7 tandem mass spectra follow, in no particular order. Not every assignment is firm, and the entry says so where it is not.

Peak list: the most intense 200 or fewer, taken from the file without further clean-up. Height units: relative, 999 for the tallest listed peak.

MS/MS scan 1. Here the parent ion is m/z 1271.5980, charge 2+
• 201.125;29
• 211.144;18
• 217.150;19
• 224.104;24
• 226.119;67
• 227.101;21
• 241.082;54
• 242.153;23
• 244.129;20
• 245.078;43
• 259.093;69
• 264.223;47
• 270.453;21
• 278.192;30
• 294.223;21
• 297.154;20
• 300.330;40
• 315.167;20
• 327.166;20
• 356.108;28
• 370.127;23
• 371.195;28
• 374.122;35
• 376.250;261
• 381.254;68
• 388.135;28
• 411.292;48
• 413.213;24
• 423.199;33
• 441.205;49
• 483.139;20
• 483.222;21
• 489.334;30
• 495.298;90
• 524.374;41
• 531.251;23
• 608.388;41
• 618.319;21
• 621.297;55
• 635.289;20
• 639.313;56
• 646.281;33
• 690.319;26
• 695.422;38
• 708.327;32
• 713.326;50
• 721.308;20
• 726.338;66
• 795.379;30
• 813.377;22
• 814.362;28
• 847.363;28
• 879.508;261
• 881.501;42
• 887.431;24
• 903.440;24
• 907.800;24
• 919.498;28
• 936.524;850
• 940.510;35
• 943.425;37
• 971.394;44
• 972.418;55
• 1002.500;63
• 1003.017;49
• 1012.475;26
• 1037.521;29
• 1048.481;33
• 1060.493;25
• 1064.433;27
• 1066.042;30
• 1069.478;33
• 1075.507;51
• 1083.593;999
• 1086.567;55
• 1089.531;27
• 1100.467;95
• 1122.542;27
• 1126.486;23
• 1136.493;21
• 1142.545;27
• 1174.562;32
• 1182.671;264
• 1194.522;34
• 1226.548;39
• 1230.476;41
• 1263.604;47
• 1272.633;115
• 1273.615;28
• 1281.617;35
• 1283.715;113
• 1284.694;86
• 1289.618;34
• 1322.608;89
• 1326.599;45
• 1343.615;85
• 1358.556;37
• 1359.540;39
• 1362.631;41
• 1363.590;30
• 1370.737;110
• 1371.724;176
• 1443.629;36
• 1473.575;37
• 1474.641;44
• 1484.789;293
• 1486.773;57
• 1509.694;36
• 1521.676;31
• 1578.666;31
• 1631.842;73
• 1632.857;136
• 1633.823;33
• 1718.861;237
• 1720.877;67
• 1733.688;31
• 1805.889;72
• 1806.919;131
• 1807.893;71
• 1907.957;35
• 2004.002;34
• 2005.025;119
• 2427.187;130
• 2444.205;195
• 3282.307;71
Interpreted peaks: 294.223 -> y2 +LR[Label:13C(6)], 381.254 -> y3 +S, 495.298 -> y4 +N, 608.388 -> y5 +L, 695.422 -> y6 +S, 879.508 -> y8 +PS, 936.524 -> y9 +G, 1083.593 -> y10 +F, 1182.671 -> y11 +V, 1283.715 -> y12 +T, 1370.737 -> y13 +S, 1484.789 -> y14 +N, 1631.842 -> y15 +F, 1718.861 -> y16 +S, 1805.889 -> y17 +S, 2004.002 -> y19 +PT, 1002.500 -> y19^2+, 315.167 -> b4, 919.498 -> y9-NH3, 297.154 -> b4-H2O, 441.205 -> b6-H3PO4, 639.313 -> b8-H3PO4, 726.338 -> b9-H3PO4, 813.377 -> b10-H3PO4, 201.125 -> int. TV, 1632.857 -> y15 iso1
Candidates:
1. GSGLGS[Phospho]PTSSFNSTVFGPSSLNSLR[Label:13C(6)] (90%)
2. GS[Phospho]GLGSPTSSFNSTVFGPSSLNSLR[Label:13C(6)] (5%)
Protein: Forkhead box protein O3 (FOXO3, O43524)

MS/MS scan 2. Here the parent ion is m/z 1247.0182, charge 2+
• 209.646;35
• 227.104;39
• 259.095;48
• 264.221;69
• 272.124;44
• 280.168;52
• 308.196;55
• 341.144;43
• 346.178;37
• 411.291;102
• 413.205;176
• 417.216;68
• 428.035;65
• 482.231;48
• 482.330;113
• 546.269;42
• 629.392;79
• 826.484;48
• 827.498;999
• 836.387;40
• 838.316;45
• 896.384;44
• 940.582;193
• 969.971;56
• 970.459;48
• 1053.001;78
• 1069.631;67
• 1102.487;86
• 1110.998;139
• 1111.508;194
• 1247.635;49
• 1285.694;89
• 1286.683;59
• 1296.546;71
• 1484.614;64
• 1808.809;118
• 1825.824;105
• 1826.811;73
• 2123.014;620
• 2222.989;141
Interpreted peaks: 264.221 -> y2 +LK[Label:2H(4)], 411.291 -> y3 +F, 482.330 -> y4 +A, 629.392 -> y5 +F, 827.498 -> y7 +PT, 940.582 -> y8 +L, 1069.631 -> y9 +E, 1285.694 -> y11 +SE, 272.124 -> b3 +SSP, 1808.809 -> y16-H3PO4, 1110.998 -> y20-H3PO4^2+, 341.144 -> b4-H2O, 259.095 -> int. EE, 346.178 -> int. PTF, 413.205 -> int. PSLD, 417.216 -> int. PTFA, 1111.508 -> y20-H3PO4^2+ iso1
Candidates:
1. SSPSLDS[Phospho]GDS[Phospho]DSEELPTFAFLK[Label:2H(4)] (40%)
2. SSPS[Phospho]LDSGDS[Phospho]DSEELPTFAFLK[Label:2H(4)] (25%)
3. SSPS[Phospho]LDS[Phospho]GDSDSEELPTFAFLK[Label:2H(4)] (20%)
Protein: Structure-specific endonuclease subunit EME1 (EME1, Q96AY2)

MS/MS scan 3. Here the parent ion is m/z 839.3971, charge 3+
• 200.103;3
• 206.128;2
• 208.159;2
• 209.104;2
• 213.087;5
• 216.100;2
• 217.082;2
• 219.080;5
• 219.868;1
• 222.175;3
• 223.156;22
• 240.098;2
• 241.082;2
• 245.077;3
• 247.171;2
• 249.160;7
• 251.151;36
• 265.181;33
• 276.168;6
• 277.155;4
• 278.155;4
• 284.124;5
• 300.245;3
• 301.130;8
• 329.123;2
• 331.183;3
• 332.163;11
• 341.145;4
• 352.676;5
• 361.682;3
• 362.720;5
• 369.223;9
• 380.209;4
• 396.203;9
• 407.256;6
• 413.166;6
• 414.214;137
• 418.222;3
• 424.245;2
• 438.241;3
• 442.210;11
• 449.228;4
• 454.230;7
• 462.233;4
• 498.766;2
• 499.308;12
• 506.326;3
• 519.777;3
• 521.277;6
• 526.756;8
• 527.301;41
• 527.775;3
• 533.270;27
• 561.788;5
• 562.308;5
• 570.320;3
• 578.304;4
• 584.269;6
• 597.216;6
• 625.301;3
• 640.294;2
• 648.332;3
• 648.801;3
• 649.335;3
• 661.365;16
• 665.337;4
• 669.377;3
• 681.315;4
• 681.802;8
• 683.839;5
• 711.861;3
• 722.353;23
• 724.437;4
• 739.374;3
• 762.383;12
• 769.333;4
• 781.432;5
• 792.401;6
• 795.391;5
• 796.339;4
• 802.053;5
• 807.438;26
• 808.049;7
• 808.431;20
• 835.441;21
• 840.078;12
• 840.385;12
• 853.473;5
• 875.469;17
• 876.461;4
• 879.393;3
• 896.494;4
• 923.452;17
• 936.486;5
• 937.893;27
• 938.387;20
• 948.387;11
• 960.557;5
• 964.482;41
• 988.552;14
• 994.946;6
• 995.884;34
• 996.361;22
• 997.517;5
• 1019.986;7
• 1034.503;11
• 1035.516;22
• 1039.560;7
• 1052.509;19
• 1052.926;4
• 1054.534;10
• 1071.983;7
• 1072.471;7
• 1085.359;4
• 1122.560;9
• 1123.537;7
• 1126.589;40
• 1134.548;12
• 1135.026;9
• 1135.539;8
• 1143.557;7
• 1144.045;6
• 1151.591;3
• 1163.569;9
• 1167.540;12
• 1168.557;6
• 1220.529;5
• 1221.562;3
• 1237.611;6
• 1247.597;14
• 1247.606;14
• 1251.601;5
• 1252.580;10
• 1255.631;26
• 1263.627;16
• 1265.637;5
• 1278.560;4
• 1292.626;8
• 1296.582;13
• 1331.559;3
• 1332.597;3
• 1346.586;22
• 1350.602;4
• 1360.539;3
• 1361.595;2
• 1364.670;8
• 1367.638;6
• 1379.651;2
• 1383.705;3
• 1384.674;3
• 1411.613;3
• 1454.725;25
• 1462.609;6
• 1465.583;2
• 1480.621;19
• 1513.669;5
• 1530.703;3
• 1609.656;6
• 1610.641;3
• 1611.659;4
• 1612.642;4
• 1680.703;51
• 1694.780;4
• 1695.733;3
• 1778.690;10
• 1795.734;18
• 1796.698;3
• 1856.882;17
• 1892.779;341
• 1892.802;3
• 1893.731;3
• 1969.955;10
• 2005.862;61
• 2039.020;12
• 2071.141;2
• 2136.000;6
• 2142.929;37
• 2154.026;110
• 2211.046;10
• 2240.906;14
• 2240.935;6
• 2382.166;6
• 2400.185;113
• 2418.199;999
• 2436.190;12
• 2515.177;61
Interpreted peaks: 208.159 -> y2 +GK[Label:2H(4)], 265.181 -> y3 +G, 380.209 -> y4 +D, 278.155 -> b2 +R[Label:13C(6)]D, 521.277 -> b5 +SGV, 578.304 -> b6 +G, 665.337 -> b7 +S, 722.353 -> b8 +G, 361.682 -> b8^2+, 835.441 -> b9 +L, 418.222 -> b9^2+, 964.482 -> b10 +E, 1035.516 -> b11 +A, 1163.569 -> b12 +Q, 1292.626 -> b13 +E, 1379.651 -> b14 +S, 1694.780 -> b16 +WE, 1856.882 -> b17 +R[Label:13C(6)], 247.171 -> y3-H2O, 449.228 -> y5-H3PO4, 562.308 -> y6-H3PO4, 724.437 -> y7-H3PO4, 362.720 -> y7-H3PO4^2+, 853.473 -> y8-H3PO4, 1039.560 -> y9-H3PO4, 1126.589 -> y10-H3PO4, 1255.631 -> y11-H3PO4, 1383.705 -> y12-H3PO4, 1454.725 -> y13-H3PO4, 352.676 -> b8-H2O^2+, 2039.020 -> b19-H3PO4, 2154.026 -> b20-H3PO4, 2211.046 -> b21-H3PO4, 1134.548 -> b22-H3PO4^2+, 807.438 -> a9, 936.486 -> a10
Candidates:
1. R[Label:13C(6)]DSGVGSGLEAQESWER[Label:13C(6)]LS[Phospho]DGGK[Label:2H(4)] (60%)
2. R[Label:13C(6)]DSGVGSGLEAQES[Phospho]WER[Label:13C(6)]LSDGGK[Label:2H(4)] (25%)
Protein: Sterol regulatory element-binding protein cleavage-activating protein (SCAP, Q12770)

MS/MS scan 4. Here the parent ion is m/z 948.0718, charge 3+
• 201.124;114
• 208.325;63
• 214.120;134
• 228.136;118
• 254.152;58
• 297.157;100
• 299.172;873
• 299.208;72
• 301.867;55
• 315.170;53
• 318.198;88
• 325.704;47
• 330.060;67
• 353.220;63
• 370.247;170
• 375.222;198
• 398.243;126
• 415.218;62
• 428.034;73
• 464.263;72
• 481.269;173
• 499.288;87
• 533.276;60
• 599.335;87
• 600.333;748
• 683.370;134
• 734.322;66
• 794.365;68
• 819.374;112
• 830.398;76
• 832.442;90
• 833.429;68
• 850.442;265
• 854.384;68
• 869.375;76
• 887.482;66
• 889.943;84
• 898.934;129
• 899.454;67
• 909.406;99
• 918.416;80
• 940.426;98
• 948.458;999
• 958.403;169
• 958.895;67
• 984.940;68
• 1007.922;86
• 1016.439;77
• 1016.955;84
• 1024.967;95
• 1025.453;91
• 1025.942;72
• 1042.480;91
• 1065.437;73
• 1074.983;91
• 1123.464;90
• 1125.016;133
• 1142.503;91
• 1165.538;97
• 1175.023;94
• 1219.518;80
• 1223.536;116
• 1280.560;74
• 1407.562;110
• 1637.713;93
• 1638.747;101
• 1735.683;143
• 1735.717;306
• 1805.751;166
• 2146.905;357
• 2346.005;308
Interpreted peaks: 318.198 -> y2 +HR[Label:13C(6)], 375.222 -> y3 +G, 600.333 -> y5 +PQ, 1219.518 -> y9, 1407.562 -> y11 +TS, 1735.717 -> y14 +PAC[Carbamidomethyl], 1065.437 -> y17^2+ +VQS[Phospho], 299.172 -> b3 +ALN, 398.243 -> b4 +V, 499.288 -> b5 +T, 683.370 -> y6-H3PO4, 830.398 -> y7-H3PO4, 1637.713 -> y14-H3PO4, 819.374 -> y14-H3PO4^2+, 1016.439 -> y17-H3PO4^2+, 2146.905 -> y18-H3PO4, 1123.464 -> y19-H3PO4^2+, 1223.536 -> y21-H3PO4^2+, 1280.560 -> y22-H3PO4^2+, 481.269 -> b5-H2O, 370.247 -> a4, 201.124 -> int. VT, 214.120 -> int. NV, 228.136 -> int. LN, 297.157 -> int. NVT-H2O, 315.170 -> int. NVT, 415.218 -> int. VTVD
Candidates:
1. ALNVTVDVQS[Phospho]PAC[Carbamidomethyl]TSYQM[Oxidation]T[Phospho]PQGHR[Label:13C(6)] (98%)
Protein: Inner centromere protein (INCENP, Q9NQS7)

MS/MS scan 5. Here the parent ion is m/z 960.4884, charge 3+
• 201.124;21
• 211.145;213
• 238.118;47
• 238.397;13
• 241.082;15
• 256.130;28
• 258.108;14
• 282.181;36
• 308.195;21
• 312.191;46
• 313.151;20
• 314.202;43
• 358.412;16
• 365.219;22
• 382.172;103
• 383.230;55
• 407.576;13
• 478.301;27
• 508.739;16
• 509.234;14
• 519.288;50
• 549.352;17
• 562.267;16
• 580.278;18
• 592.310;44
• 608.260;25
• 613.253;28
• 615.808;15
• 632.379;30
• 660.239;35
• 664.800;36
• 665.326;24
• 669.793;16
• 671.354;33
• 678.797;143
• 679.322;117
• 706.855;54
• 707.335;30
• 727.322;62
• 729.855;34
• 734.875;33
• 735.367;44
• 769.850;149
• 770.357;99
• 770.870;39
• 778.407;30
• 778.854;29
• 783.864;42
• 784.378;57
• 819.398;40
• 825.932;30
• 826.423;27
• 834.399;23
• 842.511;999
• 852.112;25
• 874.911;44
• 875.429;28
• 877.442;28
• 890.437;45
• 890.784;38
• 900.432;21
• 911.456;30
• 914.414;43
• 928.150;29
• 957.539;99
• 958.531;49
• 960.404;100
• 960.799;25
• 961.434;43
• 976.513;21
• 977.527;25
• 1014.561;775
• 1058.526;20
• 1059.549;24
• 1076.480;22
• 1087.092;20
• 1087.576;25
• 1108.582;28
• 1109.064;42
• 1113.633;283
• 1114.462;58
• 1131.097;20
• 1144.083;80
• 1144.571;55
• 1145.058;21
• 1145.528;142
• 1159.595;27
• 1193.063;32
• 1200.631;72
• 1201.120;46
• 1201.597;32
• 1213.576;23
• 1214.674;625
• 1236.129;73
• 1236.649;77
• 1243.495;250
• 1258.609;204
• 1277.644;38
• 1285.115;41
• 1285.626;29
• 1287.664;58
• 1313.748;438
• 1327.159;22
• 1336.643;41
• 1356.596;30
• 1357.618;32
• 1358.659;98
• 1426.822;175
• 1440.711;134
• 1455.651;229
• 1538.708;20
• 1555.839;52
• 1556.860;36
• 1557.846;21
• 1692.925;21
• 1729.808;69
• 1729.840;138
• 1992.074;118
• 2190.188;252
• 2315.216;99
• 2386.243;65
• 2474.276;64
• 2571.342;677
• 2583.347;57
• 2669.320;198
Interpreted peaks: 519.288 -> y5, 632.379 -> y6 +L, 842.511 -> y8 +PL, 957.539 -> y9 +D, 1014.561 -> y10 +G, 1113.633 -> y11 +V, 1214.674 -> y12 +T, 1313.748 -> y13 +V, 1426.822 -> y14 +I, 1692.925 -> y16 +HE, 1992.074 -> y19 +PTT, 2190.188 -> y21 +PT, 2669.320 -> y26, 211.145 -> b2 +PL, 308.195 -> b3 +P, 727.322 -> b14^2+, 783.864 -> b15^2+ +I, 1087.092 -> y21-NH3^2+, 2474.276 -> y25-H3PO4, 1277.644 -> y25-H2O^2+, 2571.342 -> y26-H3PO4, 592.310 -> b7-H3PO4, 734.875 -> b15-H3PO4^2+, 874.911 -> b17-H2O^2+, 201.124 -> int. VT, 238.118 -> int. PSA-H2O, 256.130 -> int. PSA, 313.151 -> int. PSAG
Candidates:
1. PLPSAGS[Phospho]PTPTTHEIVTVGDPLLSSGLR (65%)
2. PLPS[Phospho]AGSPTPTTHEIVTVGDPLLSSGLR (25%)
3. PLPSAGSPT[Phospho]PTTHEIVTVGDPLLSSGLR (5%)
Protein: Histone-lysine N-methyltransferase 2A (KMT2A, Q03164)

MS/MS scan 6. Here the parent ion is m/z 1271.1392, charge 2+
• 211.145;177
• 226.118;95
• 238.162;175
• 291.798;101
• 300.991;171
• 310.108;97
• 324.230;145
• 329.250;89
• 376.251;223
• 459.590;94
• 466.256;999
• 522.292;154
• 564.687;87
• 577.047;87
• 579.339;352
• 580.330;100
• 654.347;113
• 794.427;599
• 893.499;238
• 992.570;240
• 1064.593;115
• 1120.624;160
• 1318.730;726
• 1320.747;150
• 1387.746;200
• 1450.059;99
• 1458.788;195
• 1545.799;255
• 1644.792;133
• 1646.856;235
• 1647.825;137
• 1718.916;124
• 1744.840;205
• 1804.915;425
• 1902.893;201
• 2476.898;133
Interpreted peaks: 238.162 -> y2 +GR[Label:13C(6)], 466.256 -> y4 +PM, 579.339 -> y5 +L, 794.427 -> y7 +SQ, 893.499 -> y8 +V, 992.570 -> y9 +V, 1120.624 -> y10 +Q, 1318.730 -> y12 +PT, 1744.840 -> y16, 1902.893 -> y18 +SA, 1387.746 -> y13-H3PO4, 1458.788 -> y14-H3PO4, 1545.799 -> y15-H3PO4, 1646.856 -> y16-H3PO4, 1804.915 -> y18-H3PO4, 1064.593 -> y21-H3PO4^2+, 211.145 -> int. PL, 324.230 -> int. PLL
Candidates:
1. VSEPLLSATSAS[Phospho]PTQVVSQLPMGR[Label:13C(6)] (99%)
Protein: Myocardin-related transcription factor A (MRTFA, Q969V6)

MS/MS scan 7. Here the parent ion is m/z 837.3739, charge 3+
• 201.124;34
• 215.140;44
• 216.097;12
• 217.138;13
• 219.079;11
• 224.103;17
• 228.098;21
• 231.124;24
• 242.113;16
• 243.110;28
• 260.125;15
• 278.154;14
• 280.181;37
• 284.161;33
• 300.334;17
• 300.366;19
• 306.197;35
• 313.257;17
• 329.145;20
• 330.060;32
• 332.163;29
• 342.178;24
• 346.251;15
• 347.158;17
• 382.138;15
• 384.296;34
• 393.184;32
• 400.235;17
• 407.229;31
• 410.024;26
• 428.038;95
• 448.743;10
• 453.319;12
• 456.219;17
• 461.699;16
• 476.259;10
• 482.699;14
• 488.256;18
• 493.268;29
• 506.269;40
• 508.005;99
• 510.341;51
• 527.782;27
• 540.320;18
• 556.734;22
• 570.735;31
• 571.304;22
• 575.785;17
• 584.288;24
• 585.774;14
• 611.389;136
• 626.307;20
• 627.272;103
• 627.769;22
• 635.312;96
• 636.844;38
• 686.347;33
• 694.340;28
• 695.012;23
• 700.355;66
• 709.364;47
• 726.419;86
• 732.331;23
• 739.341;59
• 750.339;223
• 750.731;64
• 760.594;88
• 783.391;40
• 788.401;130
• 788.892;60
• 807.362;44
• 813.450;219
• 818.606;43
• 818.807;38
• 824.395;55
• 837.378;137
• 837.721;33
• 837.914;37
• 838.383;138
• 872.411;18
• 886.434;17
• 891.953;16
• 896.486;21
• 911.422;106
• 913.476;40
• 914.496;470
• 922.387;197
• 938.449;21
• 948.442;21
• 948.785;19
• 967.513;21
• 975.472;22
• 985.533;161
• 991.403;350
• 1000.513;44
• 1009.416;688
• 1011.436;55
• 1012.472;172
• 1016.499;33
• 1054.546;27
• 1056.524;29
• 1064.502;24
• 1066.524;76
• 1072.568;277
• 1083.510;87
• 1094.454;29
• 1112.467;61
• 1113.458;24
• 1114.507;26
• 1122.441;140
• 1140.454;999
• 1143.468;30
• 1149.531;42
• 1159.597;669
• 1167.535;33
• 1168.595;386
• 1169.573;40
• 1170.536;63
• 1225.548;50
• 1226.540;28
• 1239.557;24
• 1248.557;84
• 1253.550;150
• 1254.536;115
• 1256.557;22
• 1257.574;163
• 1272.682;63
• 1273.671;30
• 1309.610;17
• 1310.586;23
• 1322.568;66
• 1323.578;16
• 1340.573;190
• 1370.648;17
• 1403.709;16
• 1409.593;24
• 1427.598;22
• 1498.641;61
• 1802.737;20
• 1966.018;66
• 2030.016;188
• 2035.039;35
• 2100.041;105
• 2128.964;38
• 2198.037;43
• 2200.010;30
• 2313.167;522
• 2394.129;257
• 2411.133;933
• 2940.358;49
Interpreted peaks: 313.257 -> y2 +K[Label:2H(4)]R[Label:13C(6)], 384.296 -> y3 +A, 709.364 -> y6 +TGS[Phospho], 824.395 -> y7 +D, 911.422 -> y8 +S, 456.219 -> y8^2+, 1012.472 -> y9 +T, 1083.510 -> y10 +A, 1170.536 -> y11 +S, 585.774 -> y11^2+, 1257.574 -> y12 +S, 1370.648 -> y13 +I, 278.154 -> b2 +R[Label:13C(6)]D, 393.184 -> b3 +D, 506.269 -> b4 +I, 635.312 -> b5 +E, 750.339 -> b6 +D, 807.362 -> b7 +G, 922.387 -> b8 +D, 461.699 -> b8^2+, 1009.416 -> b9 +S, 1140.454 -> b10 +M, 570.735 -> b10^2+, 1253.550 -> b11 +I, 627.272 -> b11^2+, 1340.573 -> b12 +S, 1427.598 -> b13 +S, 1498.641 -> b14 +A, 453.319 -> y4-H3PO4, 510.341 -> y5-H3PO4, 611.389 -> y6-H3PO4, 306.197 -> y6-H3PO4^2+, 726.419 -> y7-H3PO4, 813.450 -> y8-H3PO4, 407.229 -> y8-H3PO4^2+, 914.496 -> y9-H3PO4, 985.533 -> y10-H3PO4, 493.268 -> y10-H3PO4^2+, 1072.568 -> y11-H3PO4, 1159.597 -> y12-H3PO4, 1239.557 -> y12-H2O, 1272.682 -> y13-H3PO4, 636.844 -> y13-H3PO4^2+, 1403.709 -> y14-H3PO4, 488.256 -> b4-H2O, 732.331 -> b6-H2O, 991.403 -> b9-H2O, 1122.441 -> b10-H2O, 1322.568 -> b12-H2O, 1409.593 -> b13-H2O, 1112.467 -> a10, 1225.548 -> a11, 837.378 -> precursor^3+, 201.124 -> int. IS, 219.079 -> int. SM, 242.113 -> int. SAT-H2O, 260.125 -> int. SAT, 332.163 -> int. SMI, 347.158 -> int. SSAT, 627.769 -> b11^2+ iso1, 837.721 -> precursor^3+ iso1, 1323.578 -> b12-H2O iso1
Candidates:
1. R[Label:13C(6)]DDIEDGDSMISSATSDTGS[Phospho]AK[Label:2H(4)]R[Label:13C(6)] (90%)
2. R[Label:13C(6)]DDIEDGDSMISSATSDT[Phospho]GSAK[Label:2H(4)]R[Label:13C(6)] (5%)
Protein: Protein polybromo-1 (PBRM1, Q86U86)

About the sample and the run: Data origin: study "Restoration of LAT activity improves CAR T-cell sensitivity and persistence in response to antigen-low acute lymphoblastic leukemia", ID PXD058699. The sample derives from Homo sapiens. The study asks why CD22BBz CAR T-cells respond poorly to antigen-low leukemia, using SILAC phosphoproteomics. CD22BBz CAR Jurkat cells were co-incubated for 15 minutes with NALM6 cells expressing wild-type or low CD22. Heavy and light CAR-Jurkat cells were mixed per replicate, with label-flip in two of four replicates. Digested with trypsin. Data were collected on Q Exactive HF-X. Fragments with a clear isotope pattern were recalculated as singly charged ions.